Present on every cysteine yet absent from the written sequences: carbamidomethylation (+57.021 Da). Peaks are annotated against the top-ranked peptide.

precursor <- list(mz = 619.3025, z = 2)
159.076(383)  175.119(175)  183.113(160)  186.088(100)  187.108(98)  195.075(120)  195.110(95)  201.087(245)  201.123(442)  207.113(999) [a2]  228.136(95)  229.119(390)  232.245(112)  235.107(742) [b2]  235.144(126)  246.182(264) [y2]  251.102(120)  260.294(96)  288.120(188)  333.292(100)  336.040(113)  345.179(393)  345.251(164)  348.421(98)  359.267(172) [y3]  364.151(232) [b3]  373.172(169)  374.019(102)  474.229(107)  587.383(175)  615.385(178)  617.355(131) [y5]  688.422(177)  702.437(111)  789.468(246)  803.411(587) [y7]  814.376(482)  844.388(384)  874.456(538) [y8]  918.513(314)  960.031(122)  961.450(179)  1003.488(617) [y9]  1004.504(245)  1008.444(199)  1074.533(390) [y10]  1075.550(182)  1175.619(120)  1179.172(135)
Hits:
1. YAEAGEEELVK (99%)
Formula: C54H84N12O21
Error: +2.5 ppm
Cleavages seen: 7 of 10
From protein: Uncharacterized protein aq_1849 (aq_1849, O67701)
Taxon: Aquifex aeolicus
Precursor neutral mass: 1236.590 Da
Cleavage: one end was not made by the enzyme

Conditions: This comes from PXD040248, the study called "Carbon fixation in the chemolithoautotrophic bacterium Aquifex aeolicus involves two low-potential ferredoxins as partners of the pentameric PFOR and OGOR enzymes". Species sampled: Aquifex aeolicus. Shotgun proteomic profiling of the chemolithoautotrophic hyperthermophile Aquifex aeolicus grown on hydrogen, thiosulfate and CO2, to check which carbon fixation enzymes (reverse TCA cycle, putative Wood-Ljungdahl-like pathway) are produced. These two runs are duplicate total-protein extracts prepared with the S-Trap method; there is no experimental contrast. Digestion of the proteins employed trypsin. Fragmentation was carried out by HCD, with Q Exactive as the instrument.